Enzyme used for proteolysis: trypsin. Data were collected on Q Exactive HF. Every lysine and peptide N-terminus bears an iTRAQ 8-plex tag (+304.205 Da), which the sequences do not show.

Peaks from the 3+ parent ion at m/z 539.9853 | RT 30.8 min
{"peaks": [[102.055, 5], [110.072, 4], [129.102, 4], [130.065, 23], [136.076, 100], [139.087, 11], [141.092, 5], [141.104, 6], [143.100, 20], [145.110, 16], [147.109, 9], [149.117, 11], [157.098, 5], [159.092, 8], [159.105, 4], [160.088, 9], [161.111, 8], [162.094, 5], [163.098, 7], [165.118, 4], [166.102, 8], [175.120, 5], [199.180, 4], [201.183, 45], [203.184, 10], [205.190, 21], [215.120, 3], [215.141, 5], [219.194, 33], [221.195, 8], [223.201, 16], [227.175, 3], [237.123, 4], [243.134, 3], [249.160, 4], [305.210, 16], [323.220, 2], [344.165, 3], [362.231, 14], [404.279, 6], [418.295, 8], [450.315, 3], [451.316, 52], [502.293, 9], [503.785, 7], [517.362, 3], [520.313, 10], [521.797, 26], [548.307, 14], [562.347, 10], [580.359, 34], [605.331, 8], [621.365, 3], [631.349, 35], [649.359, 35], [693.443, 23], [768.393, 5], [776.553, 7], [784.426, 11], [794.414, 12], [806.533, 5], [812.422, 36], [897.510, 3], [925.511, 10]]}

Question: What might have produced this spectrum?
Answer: GWTYILEK, secure

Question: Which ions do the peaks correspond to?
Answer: 451.316 -> y1, 580.359 -> y2, 693.443 -> y3, 806.533 -> y4, 362.231 -> b1, 548.307 -> b2, 649.359 -> b3, 812.422 -> b4, 925.511 -> b5, 562.347 -> y2-18, 631.349 -> b3-18, 794.414 -> b4-18, 520.313 -> a2, 621.365 -> a3, 784.426 -> a4, 897.510 -> a5, 199.180 -> int(IL-28), 227.175 -> int(IL), 243.134 -> int(LE), 102.055 -> imm. E, 136.076 -> imm. Y, 159.092 -> imm. W, 305.210 -> whole tag